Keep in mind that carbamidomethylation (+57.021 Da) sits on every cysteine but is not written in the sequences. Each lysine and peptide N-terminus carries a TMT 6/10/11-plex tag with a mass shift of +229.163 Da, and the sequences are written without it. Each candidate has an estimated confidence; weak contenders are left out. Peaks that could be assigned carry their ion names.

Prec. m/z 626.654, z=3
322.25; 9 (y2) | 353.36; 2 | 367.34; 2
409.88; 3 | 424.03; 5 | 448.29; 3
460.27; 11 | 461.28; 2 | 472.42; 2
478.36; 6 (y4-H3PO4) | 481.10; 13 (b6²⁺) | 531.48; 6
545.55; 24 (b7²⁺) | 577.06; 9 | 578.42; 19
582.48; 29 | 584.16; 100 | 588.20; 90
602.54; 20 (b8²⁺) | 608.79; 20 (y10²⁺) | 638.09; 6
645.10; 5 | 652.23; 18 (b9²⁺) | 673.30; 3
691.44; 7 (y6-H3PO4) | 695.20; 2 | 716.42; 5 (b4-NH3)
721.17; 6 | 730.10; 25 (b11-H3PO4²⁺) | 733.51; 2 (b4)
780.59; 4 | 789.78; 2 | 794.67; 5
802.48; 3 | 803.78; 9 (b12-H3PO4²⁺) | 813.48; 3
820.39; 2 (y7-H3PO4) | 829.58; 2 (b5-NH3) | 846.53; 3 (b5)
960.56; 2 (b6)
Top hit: RIYALNENVSS[+79.9663]FR (90%); RIYALNENVS[+79.9663]SFR (10%)
The doubt is over which residue is modified.
Formula: C77[13C]4H130N22[15N]O26P | Matched intensity: 34% | Bonds covered: 8 of 12 | Source protein: UV radiation resistance-associated gene protein (UVRAG, Q9P2Y5) | Position in protein: 679-691 | Measured neutral mass: 1876.940 Da | Order not shown by the fragments: R1-Y3, S10-S11, F12-R13

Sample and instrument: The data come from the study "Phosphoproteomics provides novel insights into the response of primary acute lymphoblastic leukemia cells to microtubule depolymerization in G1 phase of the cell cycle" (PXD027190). Source organism: Homo sapiens. The sample: strain: ALL-5 primary acute lymphoblastic leukemia cells; material: cells (G1 phase, elutriated); health: acute lymphoblastic leukemia; medium: Iscove's Modified Dulbecco's Medium with supplements; extract: phosphopeptide enriched (TiO2 and Fe-NTA). The peptides come from proteins digested with trypsin. MS/MS acquired on Orbitrap Fusion Lumos. Fragment m/z values are accurate only to about 0.5.